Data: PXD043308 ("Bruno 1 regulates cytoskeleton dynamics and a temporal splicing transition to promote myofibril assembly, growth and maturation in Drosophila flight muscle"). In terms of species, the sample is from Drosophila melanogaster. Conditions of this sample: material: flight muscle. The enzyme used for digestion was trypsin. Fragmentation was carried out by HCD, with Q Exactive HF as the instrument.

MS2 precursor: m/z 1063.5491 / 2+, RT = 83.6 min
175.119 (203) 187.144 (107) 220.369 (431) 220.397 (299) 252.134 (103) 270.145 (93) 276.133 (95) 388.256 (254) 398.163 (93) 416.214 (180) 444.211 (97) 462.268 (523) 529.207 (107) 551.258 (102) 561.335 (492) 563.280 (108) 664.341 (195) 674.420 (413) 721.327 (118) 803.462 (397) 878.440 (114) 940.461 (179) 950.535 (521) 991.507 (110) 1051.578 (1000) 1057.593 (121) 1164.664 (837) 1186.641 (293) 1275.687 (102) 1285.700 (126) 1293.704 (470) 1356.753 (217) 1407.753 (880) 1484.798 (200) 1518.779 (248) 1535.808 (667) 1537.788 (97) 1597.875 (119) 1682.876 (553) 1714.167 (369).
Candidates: no confident match
Measured neutral mass: 2125.084 Da